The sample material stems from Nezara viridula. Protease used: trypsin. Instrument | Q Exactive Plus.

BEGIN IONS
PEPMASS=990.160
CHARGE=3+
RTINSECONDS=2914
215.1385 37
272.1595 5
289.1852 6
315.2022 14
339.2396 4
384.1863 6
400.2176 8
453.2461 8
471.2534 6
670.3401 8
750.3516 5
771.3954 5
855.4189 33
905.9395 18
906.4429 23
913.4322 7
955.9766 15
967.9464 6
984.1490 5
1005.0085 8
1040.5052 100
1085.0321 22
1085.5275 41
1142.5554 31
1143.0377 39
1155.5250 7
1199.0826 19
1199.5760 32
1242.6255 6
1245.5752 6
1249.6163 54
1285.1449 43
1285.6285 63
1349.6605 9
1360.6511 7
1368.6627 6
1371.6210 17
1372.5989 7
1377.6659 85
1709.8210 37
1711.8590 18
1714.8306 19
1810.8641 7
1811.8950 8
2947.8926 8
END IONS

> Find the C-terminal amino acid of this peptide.
R, that is, arginine.

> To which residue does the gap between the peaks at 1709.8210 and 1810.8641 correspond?
They sit 101.0431 apart, and that matches threonine (T) (residue mass 101.0477).

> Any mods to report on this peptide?
The answer is yes: carbamidomethylation on C9.

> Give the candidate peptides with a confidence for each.
#1 TIGQATLDC(+57.02)VVTPLKESDPSYELFER, probability 99%

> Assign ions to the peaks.
215.1385 = b2 | 272.1595 = b3 | 339.2396 = internal-PLK | 400.2176 = b4 | 453.2461 = b5-H2O | 471.2534 = b5 | 670.3401 = internal-PLKESD | 750.3516 = y12^2 | 855.4189 = y14^2 | 905.9395 = y15^2 | 906.4429 = y15^2+i | 955.9766 = b18-H2O^2 | 984.1490 = parent-H2O^3 | 1005.0085 = y17^2 | 1040.5052 = y8 | 1085.0321 = y18^2 | 1085.5275 = y18^2+i | 1142.5554 = y19^2 | 1155.5250 = y9 | 1199.0826 = y20^2 | 1199.5760 = y20^2+i | 1249.6163 = y21^2 | 1285.1449 = y22^2 | 1368.6627 = y24-H2O^2 | 1371.6210 = y11 | 1377.6659 = y24^2 | 1709.8210 = y14 | 1810.8641 = y15

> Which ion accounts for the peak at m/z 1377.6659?
The annotation at m/z 1377.6659 is y24^2, which stands for the last 24 residues (GQATLDCVVTPLKESDPSYELFER), charge 2+.